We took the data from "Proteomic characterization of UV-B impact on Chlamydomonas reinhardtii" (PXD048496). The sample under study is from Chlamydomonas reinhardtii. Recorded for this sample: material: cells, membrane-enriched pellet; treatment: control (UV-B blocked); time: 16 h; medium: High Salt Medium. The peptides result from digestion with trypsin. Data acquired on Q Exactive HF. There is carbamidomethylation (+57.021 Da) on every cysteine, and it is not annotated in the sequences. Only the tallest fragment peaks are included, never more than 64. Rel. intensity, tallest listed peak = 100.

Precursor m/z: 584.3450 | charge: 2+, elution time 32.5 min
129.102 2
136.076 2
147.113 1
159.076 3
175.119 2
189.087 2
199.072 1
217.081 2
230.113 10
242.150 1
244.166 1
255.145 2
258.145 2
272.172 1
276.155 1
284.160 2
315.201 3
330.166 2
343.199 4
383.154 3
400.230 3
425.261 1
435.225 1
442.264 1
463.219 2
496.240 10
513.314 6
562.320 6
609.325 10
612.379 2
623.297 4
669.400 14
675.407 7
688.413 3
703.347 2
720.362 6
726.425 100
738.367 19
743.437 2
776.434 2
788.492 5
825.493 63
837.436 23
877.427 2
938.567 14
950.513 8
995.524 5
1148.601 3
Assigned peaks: 175.119 -> y1; 272.172 -> y2; 400.230 -> y4; 513.314 -> y5; 612.379 -> y6; 669.400 -> y7; 726.425 -> y8; 159.076 -> b2; 230.113 -> b3; 343.199 -> b4; 442.264 -> b5; 255.145 -> y2-NH3; 315.201 -> a4; 242.150 -> internal GAL
What it could be: {"TGALVGGVLGAPR": "99%"}
PTMs: none; Molecular formula: C51H90N16O15; Precursor mass error: -1.5 ppm; Bond coverage: 10 of 12; Protein: Uncharacterized protein (CHLRE_12g532100v5, A0A2K3D4W3); Residues: 209-221; Taxon: Chlamydomonas reinhardtii; Measured neutral mass: 1166.675 Da
Likely interfering peptide: DTLVELGYEK (2+), giving 147.113 -> y1; 217.081 -> b2; 276.155 -> y2; 330.166 -> b3; 496.240 -> y4; 609.325 -> y5; 738.367 -> y6; 837.436 -> y7; 950.513 -> y8